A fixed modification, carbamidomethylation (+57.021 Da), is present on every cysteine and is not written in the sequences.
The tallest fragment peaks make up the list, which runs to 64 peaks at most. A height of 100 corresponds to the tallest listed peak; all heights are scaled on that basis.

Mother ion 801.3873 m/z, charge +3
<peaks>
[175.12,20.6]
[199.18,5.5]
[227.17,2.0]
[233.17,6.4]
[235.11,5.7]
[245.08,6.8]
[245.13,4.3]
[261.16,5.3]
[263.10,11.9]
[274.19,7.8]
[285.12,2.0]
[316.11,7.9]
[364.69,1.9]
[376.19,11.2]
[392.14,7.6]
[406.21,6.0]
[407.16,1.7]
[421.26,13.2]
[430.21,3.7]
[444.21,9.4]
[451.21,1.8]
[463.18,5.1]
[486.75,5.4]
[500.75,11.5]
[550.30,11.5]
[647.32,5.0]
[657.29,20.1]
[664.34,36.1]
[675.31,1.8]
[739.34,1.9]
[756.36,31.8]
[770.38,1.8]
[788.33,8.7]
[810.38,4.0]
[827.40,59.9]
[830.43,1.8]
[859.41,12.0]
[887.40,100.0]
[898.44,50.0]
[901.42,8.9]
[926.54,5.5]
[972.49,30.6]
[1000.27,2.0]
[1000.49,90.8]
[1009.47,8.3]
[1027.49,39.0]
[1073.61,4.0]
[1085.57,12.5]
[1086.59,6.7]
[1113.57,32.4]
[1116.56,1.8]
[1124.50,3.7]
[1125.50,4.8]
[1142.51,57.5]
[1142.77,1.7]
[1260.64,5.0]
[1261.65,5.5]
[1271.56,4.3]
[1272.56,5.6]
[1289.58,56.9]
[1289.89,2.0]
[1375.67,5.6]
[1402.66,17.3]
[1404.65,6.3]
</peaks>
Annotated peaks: 175.12 = y1, 274.19 = y2, 421.26 = y3, 550.30 = y4, 664.34 = y5, 827.40 = y6, 898.44 = y7, 1027.49 = y8, 1142.51 = y9, 1289.58 = y10, 1402.66 = y11, 657.29 = b6, 756.36 = b7, 887.40 = b8, 444.21 = b8^2, 1000.49 = b9, 500.75 = b9^2, 1113.57 = b10, 1260.64 = b11, 1375.67 = b12, 647.32 = y5-17, 810.38 = y6-17, 1009.47 = y8-18, 1124.50 = y9-18, 1271.56 = y10-18, 739.34 = b7-17, 859.41 = a8, 972.49 = a9, 1085.57 = a10, 199.18 = internal-II-28, 227.17 = internal-II, 233.17 = internal-IF-28, 235.11 = internal-AY, 245.08 = internal-DE, 245.13 = internal-MI, 261.16 = internal-IF, 263.10 = internal-FD, 316.11 = internal-DEA, 376.19 = internal-IFD, 392.14 = internal-FDE, 407.16 = internal-YNE, 463.18 = internal-FDEA, 1125.50 = y9-18+i, 1261.65 = b11+i, 1272.56 = y10-18+i
Plausible peptides:
  VGNRDDVMIIFDEAYNEFVR 99%
Mods: none
Molecular formula: C106H160N28O34S
Precursor error: +1.2 ppm
Backbone bonds with an ion: 14 of 19
Source protein: Histidinol-phosphate aminotransferase (hisC, P60998)
Organism: Bdellovibrio bacteriovorus
Observed mass: 2401.140 Da

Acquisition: Enzymatic digestion was performed using trypsin. Fragmentation technique: HCD.